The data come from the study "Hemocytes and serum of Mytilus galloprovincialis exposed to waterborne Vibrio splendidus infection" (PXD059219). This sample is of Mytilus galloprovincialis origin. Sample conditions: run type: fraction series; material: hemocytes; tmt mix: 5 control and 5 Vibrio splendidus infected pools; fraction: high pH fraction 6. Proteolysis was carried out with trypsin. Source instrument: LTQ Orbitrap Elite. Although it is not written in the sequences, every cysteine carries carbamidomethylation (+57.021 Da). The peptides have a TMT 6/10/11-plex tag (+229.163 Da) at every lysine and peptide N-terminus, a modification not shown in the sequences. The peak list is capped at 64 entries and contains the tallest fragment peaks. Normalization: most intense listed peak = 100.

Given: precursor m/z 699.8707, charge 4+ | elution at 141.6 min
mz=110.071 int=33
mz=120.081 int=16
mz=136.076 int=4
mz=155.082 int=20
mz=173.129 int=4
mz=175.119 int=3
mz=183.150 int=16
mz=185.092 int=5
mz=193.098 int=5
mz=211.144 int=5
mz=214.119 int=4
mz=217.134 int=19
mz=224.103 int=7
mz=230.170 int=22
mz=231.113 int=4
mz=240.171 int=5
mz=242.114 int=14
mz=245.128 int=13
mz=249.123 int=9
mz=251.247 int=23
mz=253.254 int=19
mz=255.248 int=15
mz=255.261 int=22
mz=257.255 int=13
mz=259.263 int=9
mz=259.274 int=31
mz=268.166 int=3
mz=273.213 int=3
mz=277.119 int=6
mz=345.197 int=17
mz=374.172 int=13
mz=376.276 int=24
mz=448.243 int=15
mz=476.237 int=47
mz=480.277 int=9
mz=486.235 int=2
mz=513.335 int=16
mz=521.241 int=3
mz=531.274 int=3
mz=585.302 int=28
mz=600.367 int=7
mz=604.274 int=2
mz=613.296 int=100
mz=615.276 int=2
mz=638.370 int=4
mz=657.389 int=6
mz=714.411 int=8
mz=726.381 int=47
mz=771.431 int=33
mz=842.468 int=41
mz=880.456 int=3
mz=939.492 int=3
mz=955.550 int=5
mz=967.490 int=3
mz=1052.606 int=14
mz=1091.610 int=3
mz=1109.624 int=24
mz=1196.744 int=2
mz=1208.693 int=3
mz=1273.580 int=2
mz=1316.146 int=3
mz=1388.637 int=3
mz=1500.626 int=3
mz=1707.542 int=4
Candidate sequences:
  DMHIPGSPFEFTVGPIAGGGSHK (99%)
Mods: only the fixed ones; Mass error: +2.4 ppm; Matched intensity: 77%; Protein: Calponin-homology (CH) domain-containing protein (MGAL_10B092334B, A0A8B6CEG0); Protein positions: 2303-2325; Species: Mytilus galloprovincialis; Precursor neutral mass: 2795.454 Da; Stretches of unproven order: P5-G6, P8-T12
Fragment annotation:
mz=110.071 int=33 (immonium H)
mz=120.081 int=16 (immonium F)
mz=136.076 int=4 (n/a)
mz=155.082 int=20 (PG internal)
mz=173.129 int=4 (n/a)
mz=175.119 int=3 (n/a)
mz=183.150 int=16 (IP-CO internal)
mz=185.092 int=5 (SP internal)
mz=193.098 int=5 (n/a)
mz=211.144 int=5 (IP internal)
mz=214.119 int=4 (n/a)
mz=217.134 int=19 (PF-CO internal)
mz=224.103 int=7 (PGS-H2O internal)
mz=230.170 int=22 (cleaved tag)
mz=231.113 int=4 (FT-H2O internal)
mz=240.171 int=5 (n/a)
mz=242.114 int=14 (PGS internal)
mz=245.128 int=13 (PF internal)
mz=249.123 int=9 (FT internal)
mz=251.247 int=23 (n/a)
mz=253.254 int=19 (n/a)
mz=255.248 int=15 (n/a)
mz=255.261 int=22 (n/a)
mz=257.255 int=13 (n/a)
mz=259.263 int=9 (n/a)
mz=259.274 int=31 (n/a)
mz=268.166 int=3 (IPG internal)
mz=273.213 int=3 (n/a)
mz=277.119 int=6 (FE internal)
mz=345.197 int=17 (b1)
mz=374.172 int=13 (PFE internal)
mz=376.276 int=24 (y1)
mz=448.243 int=15 (a2)
mz=476.237 int=47 (b2)
mz=480.277 int=9 (n/a)
mz=486.235 int=2 (PGSPF internal)
mz=513.335 int=16 (y2)
mz=521.241 int=3 (PFEF internal)
mz=531.274 int=3 (n/a)
mz=585.302 int=28 (a3)
mz=600.367 int=7 (y3)
mz=604.274 int=2 (n/a)
mz=613.296 int=100 (b3)
mz=615.276 int=2 (PGSPFE internal)
mz=638.370 int=4 (n/a)
mz=657.389 int=6 (y4)
mz=714.411 int=8 (y5)
mz=726.381 int=47 (b4)
mz=771.431 int=33 (y6)
mz=842.468 int=41 (y7)
mz=880.456 int=3 (b6)
mz=939.492 int=3 (a7)
mz=955.550 int=5 (y8)
mz=967.490 int=3 (b7)
mz=1052.606 int=14 (y9)
mz=1091.610 int=3 (y10-H2O)
mz=1109.624 int=24 (y10)
mz=1196.744 int=2 (n/a)
mz=1208.693 int=3 (y11)
mz=1273.580 int=2 (n/a)
mz=1316.146 int=3 (n/a)
mz=1388.637 int=3 (n/a)
mz=1500.626 int=3 (n/a)
mz=1707.542 int=4 (n/a)